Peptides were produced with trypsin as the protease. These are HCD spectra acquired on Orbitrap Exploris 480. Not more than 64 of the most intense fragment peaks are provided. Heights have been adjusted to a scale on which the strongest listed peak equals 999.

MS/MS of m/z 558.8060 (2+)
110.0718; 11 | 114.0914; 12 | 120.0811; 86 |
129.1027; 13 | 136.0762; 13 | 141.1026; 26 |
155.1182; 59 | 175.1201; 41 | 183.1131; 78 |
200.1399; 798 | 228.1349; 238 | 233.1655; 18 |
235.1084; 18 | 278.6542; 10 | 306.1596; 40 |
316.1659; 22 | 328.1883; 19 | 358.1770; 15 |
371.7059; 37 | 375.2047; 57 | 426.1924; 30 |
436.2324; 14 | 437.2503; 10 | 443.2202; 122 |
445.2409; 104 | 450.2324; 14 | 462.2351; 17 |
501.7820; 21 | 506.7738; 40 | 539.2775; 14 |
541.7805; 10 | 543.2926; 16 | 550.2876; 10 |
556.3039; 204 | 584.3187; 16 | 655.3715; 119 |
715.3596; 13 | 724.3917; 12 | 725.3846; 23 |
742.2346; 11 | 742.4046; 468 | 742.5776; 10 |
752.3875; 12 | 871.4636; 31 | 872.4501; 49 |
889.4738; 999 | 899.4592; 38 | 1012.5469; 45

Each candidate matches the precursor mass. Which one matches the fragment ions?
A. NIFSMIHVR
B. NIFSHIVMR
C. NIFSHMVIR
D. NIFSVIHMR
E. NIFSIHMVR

Candidate D. Matched b and y ions per candidate: 11 for A, 12 for B, 11 for C, 15 for D and 11 for E.

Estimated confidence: 0.99
Fragment assignments: 110.07 [immonium H], 120.08 [immonium F], 175.12 [y1+], 200.14 [a2+], 228.13 [b2+], 235.11 [internal FS], 278.65 [y4++], 306.16 [y2+], 328.19 [y5++], 358.18 [b3-NH3+], 371.71 [y6++], 375.20 [b3+], 426.19 [y3-NH3+], 436.23 [y7-H2O++], 437.25 [internal SVIH], 443.22 [y3+], 445.24 [y7++], 462.24 [b4+], 501.78 [y8++], 539.28 [y4-NH3+], 543.29 [b5-H2O+], 550.29 [precursor-NH3++], 556.30 [y4+], 655.37 [y5+], 724.39 [y6-H2O+], 725.38 [y6-NH3+], 742.40 [y6+], 871.46 [y7-H2O+], 872.45 [y7-NH3+], 889.47 [y7+]